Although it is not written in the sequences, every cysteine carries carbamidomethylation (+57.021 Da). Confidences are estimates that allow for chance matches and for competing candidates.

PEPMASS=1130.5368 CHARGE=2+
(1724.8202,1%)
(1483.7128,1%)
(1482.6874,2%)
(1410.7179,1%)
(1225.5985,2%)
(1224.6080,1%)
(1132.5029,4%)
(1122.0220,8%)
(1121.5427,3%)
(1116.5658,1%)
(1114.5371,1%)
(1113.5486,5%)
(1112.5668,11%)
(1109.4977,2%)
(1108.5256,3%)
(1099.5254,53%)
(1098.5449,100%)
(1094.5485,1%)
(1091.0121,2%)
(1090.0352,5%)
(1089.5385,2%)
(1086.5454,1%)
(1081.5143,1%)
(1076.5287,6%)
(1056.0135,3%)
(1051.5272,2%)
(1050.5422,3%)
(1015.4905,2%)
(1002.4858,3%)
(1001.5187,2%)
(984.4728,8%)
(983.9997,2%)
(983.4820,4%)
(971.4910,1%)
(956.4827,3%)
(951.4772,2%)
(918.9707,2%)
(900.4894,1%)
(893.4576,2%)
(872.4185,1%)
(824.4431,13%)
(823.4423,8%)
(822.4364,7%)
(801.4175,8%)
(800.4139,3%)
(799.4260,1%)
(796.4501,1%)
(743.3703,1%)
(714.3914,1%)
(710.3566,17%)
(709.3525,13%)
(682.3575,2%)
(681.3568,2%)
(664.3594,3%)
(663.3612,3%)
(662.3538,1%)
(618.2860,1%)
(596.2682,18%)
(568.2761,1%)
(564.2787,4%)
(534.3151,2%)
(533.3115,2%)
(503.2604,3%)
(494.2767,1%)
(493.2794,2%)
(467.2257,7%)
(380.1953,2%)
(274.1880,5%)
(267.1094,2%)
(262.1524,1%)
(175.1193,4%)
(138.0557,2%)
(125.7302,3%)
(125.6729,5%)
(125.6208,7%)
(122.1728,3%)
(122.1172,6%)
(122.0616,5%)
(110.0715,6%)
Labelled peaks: 175.1193 y1; 262.1524 y2; 1015.4905 y17 2+; 743.3703 b6; 872.4185 b7; 971.4910 b8; 1099.5254 b10; 1482.6874 b13; 714.3914 y6-CH4SO; 1225.5985 y11-CH4SO; 618.2860 b11-NH3 2+; 1098.5449 precursor-CH4SO 2+; 1121.5427 precursor-H2O 2+; 1122.0220 precursor-NH3 2+; 110.0715 immonium H
Putative peptide: TEELNREVAGH[+15.9949]TEQLQM[+15.9949]SR
Confidence: 35%
Could also be: other, 65%

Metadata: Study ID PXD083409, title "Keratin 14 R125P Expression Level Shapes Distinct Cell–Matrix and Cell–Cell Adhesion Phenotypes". Sample source (organism): Homo sapiens. Recorded for this sample: material: integrin adhesion complexes from keratinocytes; time: 72 h culture; extract: DTBP-crosslinked integrin adhesion complex isolation, in-gel trypsin digestion. Cleaved with trypsin. Acquisition instrument: Q Exactive HF.